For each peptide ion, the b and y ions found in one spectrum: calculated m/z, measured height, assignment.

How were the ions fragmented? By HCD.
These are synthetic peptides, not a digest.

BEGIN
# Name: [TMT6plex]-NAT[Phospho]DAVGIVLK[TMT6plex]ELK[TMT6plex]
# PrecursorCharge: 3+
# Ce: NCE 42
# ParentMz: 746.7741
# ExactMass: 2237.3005
mass/charge;Intensity;assignment
344.213;980;b(1)
376.276;1000;y(1)
415.250;470;b(2)
488.334;280;y(4)(2+)
489.360;750;y(2)
544.876;400;y(5)(2+)
594.410;380;y(6)(2+)
618.402;560;y(3)
650.952;100;y(7)(2+)
679.463;440;y(8)(2+)
711.291;190;b(4)
728.997;190;y(9)(2+)
764.516;520;y(10)(2+)
782.328;130;b(5)
822.029;180;y(11)(2+)
938.418;70;b(7)
975.660;290;y(4)
1088.744;240;y(5)
1187.813;180;y(6)
1300.897;70;y(7)
1357.918;150;y(8)
END

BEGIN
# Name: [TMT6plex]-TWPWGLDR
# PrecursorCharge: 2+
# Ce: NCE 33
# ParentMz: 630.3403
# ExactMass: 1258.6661
mass/charge;Intensity;assignment
175.119;1000;y(1)
290.146;40;y(2)
331.218;520;b(1)
372.195;20;y(6)(2+)
403.230;20;y(3)
460.251;60;y(4)
517.297;410;b(2)
614.350;20;b(3)
646.331;40;y(5)
743.383;290;y(6)
800.429;70;b(4)
857.451;120;b(5)
929.463;120;y(7)
970.535;40;b(6)
1085.562;150;b(7)
END

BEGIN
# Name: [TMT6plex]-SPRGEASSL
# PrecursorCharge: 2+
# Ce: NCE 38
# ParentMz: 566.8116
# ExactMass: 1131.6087
mass/charge;Intensity;assignment
132.102;260;y(1)
219.134;680;y(2)
306.166;110;y(3)
314.192;90;b(4)(2+)
317.202;450;b(1)
378.714;790;b(5)(2+)
414.232;210;b(6)(2+)
457.748;530;b(7)(2+)
501.264;1000;b(8)(2+)
563.267;30;y(6)
570.356;80;b(3)
756.420;50;b(5)
816.421;470;y(8)
827.457;70;b(6)
914.489;110;b(7)
1001.521;70;b(8)
END

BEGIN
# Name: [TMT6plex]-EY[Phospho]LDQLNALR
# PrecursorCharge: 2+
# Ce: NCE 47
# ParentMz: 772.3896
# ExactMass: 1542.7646
mass/charge;Intensity;assignment
175.119;1000;y(1)
288.203;120;y(2)
359.213;490;b(1)
473.283;80;y(4)
586.367;60;y(5)
602.242;350;b(2)
714.426;250;y(6)
715.327;140;b(3)
829.453;20;y(7)
830.353;320;b(4)
942.537;10;y(8)
958.412;140;b(5)
1071.496;10;b(6)
1185.539;10;b(7)
END

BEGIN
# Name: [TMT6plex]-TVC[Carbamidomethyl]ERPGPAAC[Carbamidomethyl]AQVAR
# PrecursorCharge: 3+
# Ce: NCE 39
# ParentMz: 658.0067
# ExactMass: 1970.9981
mass/charge;Intensity;assignment
175.119;1000;y(1)
246.156;120;y(2)
331.218;240;b(1)
345.224;80;y(3)
430.286;290;b(2)
438.234;560;b(5)(2+)
472.243;150;y(9)(2+)
473.283;50;y(4)
500.753;40;y(10)(2+)
515.271;120;b(7)(2+)
544.320;150;y(5)
549.280;190;y(11)(2+)
590.317;230;b(3)
599.316;190;b(9)(2+)
627.330;250;y(12)(2+)
634.835;320;b(10)(2+)
691.852;50;y(13)(2+)
704.351;200;y(6)
714.850;310;b(11)(2+)
719.360;200;b(4)
750.368;320;b(12)(2+)
771.867;110;y(14)(2+)
775.388;220;y(7)
814.398;710;b(13)(2+)
821.401;140;y(15)(2+)
846.425;140;y(8)
863.932;180;b(14)(2+)
875.461;30;b(5)
899.451;220;b(15)(2+)
943.478;160;y(9)
1000.499;120;y(10)
1097.552;460;y(11)
END

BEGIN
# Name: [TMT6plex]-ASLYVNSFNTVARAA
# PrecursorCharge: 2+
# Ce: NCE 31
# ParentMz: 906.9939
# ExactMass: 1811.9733
mass/charge;Intensity;assignment
301.207;850;b(1)
317.193;120;y(3)
388.230;740;y(4)
487.299;80;y(5)
501.323;900;b(3)
588.346;130;y(6)
664.387;910;b(4)
702.389;90;y(7)
763.455;660;b(5)
826.952;1000;b(13)(2+)
849.458;170;y(8)
862.470;370;b(14)(2+)
877.498;390;b(6)
936.490;340;y(9)
964.530;250;b(7)
1050.533;610;y(10)
1111.599;180;b(8)
1149.601;570;y(11)
1225.641;70;b(9)
1312.664;620;y(12)
1326.689;140;b(10)
1425.758;290;b(11)
1496.795;50;b(12)
1512.781;440;y(14)
END

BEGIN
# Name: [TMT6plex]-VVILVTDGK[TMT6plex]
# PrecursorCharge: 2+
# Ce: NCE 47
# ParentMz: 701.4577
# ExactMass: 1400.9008
mass/charge;Intensity;assignment
329.239;1000;b(1)
376.276;110;y(1)
428.307;910;b(2)
433.297;670;y(2)
541.391;500;b(3)
548.324;100;y(3)
649.372;150;y(4)
654.475;230;b(4)
748.440;90;y(5)
753.544;40;b(5)
861.524;60;y(6)
969.618;20;b(7)
974.608;20;y(7)
1073.677;20;y(8)
END

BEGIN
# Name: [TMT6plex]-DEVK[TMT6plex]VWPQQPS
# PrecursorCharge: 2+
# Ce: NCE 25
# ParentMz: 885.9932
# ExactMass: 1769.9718
mass/charge;Intensity;assignment
203.103;80;y(2)
331.161;50;y(3)
345.197;50;b(1)
474.240;30;b(2)
515.321;30;b(5)(2+)
556.273;260;y(5)
573.308;20;b(3)
608.361;200;b(6)(2+)
656.887;20;b(7)(2+)
720.916;150;b(8)(2+)
742.352;70;y(6)
784.945;1000;b(9)(2+)
833.472;30;b(10)(2+)
930.566;30;b(4)
1029.635;100;b(5)
1215.714;170;b(6)
1440.825;20;b(8)
END

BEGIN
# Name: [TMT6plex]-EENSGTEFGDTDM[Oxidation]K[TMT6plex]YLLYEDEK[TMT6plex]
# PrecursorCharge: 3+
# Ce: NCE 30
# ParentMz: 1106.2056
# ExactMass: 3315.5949
mass/charge;Intensity;assignment
359.213;222;b(1)
376.276;519;y(1)
488.255;296;b(2)
505.318;1000;y(2)
602.298;185;b(3)
620.345;259;y(3)
689.330;111;b(4)
746.352;74;b(5)
749.388;259;y(4)
829.974;185;y(9)(2+)
847.399;111;b(6)
903.492;963;y(10)(2+)
912.451;556;y(5)
961.005;74;y(11)(2+)
976.442;444;b(7)
1008.467;185;b(14)(2+)
1011.529;815;y(12)(2+)
1025.535;333;y(6)
1069.042;74;y(13)(2+)
1089.999;259;b(15)(2+)
1097.553;481;y(14)(2+)
1123.510;148;b(8)
1138.619;296;y(7)
1146.541;333;b(16)(2+)
1171.087;444;y(15)(2+)
1180.532;74;b(9)
1203.083;333;b(17)(2+)
1284.615;148;b(18)(2+)
1295.559;704;b(10)
1301.683;222;y(8)
1314.643;111;y(18)(2+)
1349.136;148;b(19)(2+)
1358.159;111;y(19)(2+)
1406.649;481;b(20)(2+)
1415.181;148;y(20)(2+)
1471.171;111;b(21)(2+)
1479.702;74;y(21)(2+)
1511.634;667;b(12)
END

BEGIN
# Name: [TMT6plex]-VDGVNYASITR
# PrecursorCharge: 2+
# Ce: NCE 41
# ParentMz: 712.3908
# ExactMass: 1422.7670
mass/charge;Intensity;assignment
175.119;590;y(1)
276.167;160;y(2)
329.239;260;b(1)
389.251;50;y(3)
444.266;620;b(2)
476.283;80;y(4)
501.287;330;b(3)
547.320;80;y(5)
600.355;360;b(4)
710.383;90;y(6)
714.398;1000;b(5)
824.426;110;y(7)
877.462;310;b(6)
948.499;170;b(7)
980.516;990;y(9)
1035.531;200;b(8)
1095.543;250;y(10)
END